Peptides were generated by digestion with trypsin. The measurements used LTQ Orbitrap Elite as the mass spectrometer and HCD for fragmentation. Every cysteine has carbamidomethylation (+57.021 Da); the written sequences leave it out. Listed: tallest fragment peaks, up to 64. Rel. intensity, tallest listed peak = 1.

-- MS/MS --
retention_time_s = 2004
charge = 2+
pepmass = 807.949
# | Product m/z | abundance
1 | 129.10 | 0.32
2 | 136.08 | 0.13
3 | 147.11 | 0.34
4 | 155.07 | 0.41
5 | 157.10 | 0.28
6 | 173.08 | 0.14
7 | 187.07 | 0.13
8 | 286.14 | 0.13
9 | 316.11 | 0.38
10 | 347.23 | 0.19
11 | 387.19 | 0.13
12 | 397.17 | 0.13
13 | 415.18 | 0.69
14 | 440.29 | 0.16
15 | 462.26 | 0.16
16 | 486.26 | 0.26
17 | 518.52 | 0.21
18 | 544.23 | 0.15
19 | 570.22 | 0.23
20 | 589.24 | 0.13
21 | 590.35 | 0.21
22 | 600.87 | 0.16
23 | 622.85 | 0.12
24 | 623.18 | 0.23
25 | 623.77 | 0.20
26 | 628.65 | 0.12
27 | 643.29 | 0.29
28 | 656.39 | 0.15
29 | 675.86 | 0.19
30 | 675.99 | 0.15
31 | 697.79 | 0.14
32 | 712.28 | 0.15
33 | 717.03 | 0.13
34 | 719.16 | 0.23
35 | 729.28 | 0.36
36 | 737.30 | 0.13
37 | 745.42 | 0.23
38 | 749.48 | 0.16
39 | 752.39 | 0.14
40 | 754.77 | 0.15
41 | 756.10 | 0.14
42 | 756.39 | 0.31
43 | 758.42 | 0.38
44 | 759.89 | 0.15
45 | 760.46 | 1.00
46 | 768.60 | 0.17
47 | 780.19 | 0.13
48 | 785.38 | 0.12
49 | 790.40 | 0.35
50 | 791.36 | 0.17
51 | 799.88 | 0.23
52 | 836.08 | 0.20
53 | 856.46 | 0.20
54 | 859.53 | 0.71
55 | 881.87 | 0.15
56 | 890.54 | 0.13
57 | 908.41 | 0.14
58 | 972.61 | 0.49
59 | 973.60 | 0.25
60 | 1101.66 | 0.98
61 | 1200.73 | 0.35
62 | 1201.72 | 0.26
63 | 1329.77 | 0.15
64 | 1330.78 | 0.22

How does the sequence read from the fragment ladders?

The precursor ion (m/z 807.949, charge 2+) has a neutral mass of 1613.883 Da.

y series, C-terminal end first, starting from the mass of water plus a proton (19.018):
y1 147.11: +128.09 = K
y3 347.23: +200.12 = perhaps L/I + S, or T + V (order unknown)
y4 462.26: +115.03 = D
y5 590.35: +128.09 = K
y7 760.46: +170.11 = perhaps A + V, or G + L/I (order unknown)
y8 859.53: +99.07 = V
y9 972.61: +113.08 = L/I
y10 1101.66: +129.05 = E
y11 1200.73: +99.07 = V
y12 1329.77: +129.04 = E
Mass difference, last y ion to MH+: 285.12 = an unread stretch

The b series goes from the N-terminus, and its starting value is a proton (1.007):
b? 157.10: +156.09 = perhaps R, or G + V (order unknown)
b? 286.14: +129.04 = E
b? 415.18: +129.04 = E
b? 643.29: +228.11 = perhaps D + L/I, or E + V, or M + P (order unknown)

From these steps alone: <156.09>EEVELV<170.11>KD<200.12>K. I and L are not distinguished.

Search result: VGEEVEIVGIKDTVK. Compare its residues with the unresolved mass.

Gap 156.09 -> VG (156.090)
Gap 170.11 -> GI (170.106)
Gap 200.12 -> TV (200.116)
Its calculated mass is 1613.888 Da, and the precursor gives 1613.883.

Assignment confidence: confident, 99%
Identified fragments: 147.11 is y1, 347.23 is y3, 462.26 is y4, 590.35 is y5, 760.46 is y7, 859.53 is y8, 972.61 is y9, 1101.66 is y10, 1200.73 is y11, 600.87 is y11 2+, 1329.77 is y12, 758.42 is y14 2+, 157.10 is b2, 286.14 is b3, 415.18 is b4, 643.29 is b6, 656.39 is y12-H2O 2+, 397.17 is b4-H2O, 129.10 is a2, 387.19 is a4, 187.07 is internal GE, 316.11 is internal GEE